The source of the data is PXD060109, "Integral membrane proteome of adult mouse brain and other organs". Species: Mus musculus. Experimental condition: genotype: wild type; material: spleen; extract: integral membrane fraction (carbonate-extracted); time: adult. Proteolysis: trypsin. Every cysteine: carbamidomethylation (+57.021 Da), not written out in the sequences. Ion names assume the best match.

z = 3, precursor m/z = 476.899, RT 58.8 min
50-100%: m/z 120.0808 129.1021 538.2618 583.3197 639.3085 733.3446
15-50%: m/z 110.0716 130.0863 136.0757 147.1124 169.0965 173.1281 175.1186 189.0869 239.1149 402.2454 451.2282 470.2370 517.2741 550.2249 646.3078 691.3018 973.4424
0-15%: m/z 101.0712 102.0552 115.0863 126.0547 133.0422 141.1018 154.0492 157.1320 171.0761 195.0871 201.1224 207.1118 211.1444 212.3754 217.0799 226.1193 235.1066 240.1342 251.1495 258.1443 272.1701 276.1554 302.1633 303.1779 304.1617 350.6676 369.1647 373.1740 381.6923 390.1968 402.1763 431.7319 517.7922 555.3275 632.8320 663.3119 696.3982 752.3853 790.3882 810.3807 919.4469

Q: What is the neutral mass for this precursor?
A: 1427.675 Da, from (m/z − 1.00728) × 3.

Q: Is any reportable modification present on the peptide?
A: No, none.

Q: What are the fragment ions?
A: 175.1186 -> y1, 304.1617 -> y2, 451.2282 -> y3, 226.1193 -> y3++, 538.2618 -> y4, 639.3085 -> y5, 691.3018 -> b6, 235.1066 -> a2, 663.3119 -> a6, 373.1740 -> int. DKE, 102.0552 -> immonium E, 120.0808 -> immonium F

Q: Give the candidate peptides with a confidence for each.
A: FDKEGNVTSFER (prob. 98%)
Probably co-isolated: TRPDLISEDVQR [z=3] - 303.1779 -> y2, 402.2454 -> y3, 470.2370 -> b4, 517.2741 -> y4, 583.3197 -> b5, 696.3982 -> b6, 733.3446 -> y6